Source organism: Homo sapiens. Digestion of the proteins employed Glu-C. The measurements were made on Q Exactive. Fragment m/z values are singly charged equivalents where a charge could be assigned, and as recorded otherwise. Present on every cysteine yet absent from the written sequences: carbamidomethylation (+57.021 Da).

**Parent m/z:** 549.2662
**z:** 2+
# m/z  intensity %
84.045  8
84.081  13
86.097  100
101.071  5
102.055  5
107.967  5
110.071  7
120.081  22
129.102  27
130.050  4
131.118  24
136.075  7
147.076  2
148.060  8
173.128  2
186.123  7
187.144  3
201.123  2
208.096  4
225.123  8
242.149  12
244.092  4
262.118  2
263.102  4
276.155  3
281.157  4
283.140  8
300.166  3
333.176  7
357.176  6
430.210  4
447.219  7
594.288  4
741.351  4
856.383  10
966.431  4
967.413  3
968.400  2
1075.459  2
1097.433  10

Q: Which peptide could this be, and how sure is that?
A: LQDFFNGKE
Match confidence: 99%

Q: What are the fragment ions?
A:
mz,ion
86.097,L/I immonium
120.081,F immonium
84.081,K-NH3 immonium
242.149,b2
856.383,y7
84.045,E-H2O immonium
148.060,y1
225.123,b2-NH3
333.176,y3
186.123,internal GK
447.219,y4
357.176,b3
102.055,E immonium
101.071,Q immonium
594.288,y5
263.102,internal DF
130.050,y1-H2O
966.431,y8-H2O
741.351,y6
244.092,internal QD
276.155,y2
967.413,y8-NH3
300.166,internal NGK
262.118,internal FN

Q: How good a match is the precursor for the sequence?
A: m/z (calc) = 549.2667; error = -1.0 ppm.